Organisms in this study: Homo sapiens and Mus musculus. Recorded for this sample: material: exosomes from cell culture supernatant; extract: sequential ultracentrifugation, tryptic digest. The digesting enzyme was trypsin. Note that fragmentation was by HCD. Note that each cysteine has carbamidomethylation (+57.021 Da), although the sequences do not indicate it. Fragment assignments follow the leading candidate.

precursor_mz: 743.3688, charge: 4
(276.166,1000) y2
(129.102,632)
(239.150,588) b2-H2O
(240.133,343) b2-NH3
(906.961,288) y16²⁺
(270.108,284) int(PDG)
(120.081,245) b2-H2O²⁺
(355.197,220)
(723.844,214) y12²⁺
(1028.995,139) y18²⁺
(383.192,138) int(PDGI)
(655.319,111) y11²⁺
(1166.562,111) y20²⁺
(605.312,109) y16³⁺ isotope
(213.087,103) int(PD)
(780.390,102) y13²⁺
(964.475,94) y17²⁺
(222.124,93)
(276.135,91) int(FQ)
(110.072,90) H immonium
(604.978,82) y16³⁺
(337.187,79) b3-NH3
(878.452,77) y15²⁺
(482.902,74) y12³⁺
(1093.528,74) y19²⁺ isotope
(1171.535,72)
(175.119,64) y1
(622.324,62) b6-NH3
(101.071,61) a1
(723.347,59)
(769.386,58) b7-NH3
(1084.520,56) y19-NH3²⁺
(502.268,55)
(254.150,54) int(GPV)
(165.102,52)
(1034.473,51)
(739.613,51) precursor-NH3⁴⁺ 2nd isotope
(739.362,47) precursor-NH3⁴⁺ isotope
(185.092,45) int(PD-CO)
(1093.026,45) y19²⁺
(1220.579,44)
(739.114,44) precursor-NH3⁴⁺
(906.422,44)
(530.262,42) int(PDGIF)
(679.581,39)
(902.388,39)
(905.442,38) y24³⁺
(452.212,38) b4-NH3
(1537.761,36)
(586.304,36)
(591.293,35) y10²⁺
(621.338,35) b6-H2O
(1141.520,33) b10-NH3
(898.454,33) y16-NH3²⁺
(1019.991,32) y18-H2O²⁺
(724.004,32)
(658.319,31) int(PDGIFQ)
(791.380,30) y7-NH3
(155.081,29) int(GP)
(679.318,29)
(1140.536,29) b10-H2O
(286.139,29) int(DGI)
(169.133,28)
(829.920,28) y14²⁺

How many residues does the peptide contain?
Its length is 26 residues.

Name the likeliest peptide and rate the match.
QKPDGIFQEDGPVIHQEMIGGFRDTR
ID confidence: 0.99
Could also be: none close

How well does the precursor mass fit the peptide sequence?
Error in ppm: +0.2 (calculated m/z 743.3686).

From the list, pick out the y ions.
y1, y2, y10, y11, y12, y13, y14, y15, y16, y17, y18, y19, y20 and y24.

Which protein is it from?
Complement C3 (C3, Q2UVX4, Bos taurus), residues 1111 to 1136.